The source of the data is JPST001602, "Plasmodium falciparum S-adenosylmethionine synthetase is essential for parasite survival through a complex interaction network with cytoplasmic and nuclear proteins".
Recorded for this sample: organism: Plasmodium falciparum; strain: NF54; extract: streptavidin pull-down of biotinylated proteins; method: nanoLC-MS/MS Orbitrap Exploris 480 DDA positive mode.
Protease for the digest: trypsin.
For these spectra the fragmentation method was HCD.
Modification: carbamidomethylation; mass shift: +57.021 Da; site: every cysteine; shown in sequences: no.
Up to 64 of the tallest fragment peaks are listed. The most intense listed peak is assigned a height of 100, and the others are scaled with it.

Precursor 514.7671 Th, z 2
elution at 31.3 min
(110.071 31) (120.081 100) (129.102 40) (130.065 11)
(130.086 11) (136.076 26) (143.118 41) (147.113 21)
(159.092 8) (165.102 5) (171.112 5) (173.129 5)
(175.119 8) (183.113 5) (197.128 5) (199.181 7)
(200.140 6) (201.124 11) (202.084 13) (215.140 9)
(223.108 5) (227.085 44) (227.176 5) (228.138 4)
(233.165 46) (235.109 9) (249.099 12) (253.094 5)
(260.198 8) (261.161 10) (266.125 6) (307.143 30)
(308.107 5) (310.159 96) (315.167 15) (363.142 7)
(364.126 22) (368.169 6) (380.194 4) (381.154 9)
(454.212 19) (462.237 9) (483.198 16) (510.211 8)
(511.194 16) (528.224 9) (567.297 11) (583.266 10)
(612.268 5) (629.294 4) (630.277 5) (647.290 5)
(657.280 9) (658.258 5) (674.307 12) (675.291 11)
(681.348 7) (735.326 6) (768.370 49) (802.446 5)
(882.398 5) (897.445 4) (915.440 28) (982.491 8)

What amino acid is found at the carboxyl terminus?
Lysine (K).

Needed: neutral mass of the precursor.
Subtract 1.00728 from the m/z and multiply the result by 2: 1027.520 Da.

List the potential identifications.
1) IFSNLFCK | 0.99

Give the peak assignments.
[(120.081, "F immonium"), (129.102, "y1-H2O"), (130.086, "y1-NH3"), (147.113, "y1"), (233.165, "a2"), (261.161, "b2"), (307.143, "y2"), (315.167, "internal SNL"), (454.212, "y3"), (462.237, "b4"), (567.297, "y4"), (681.348, "y5"), (768.370, "y6"), (897.445, "y7-H2O"), (915.440, "y7")]

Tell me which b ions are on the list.
b2 and b4.

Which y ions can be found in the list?
y1, y2, y3, y4, y5, y6 and y7.

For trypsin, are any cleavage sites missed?
No.

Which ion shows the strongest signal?
Ion F immonium is the peak at m/z 120.081: the immonium ion of phenylalanine.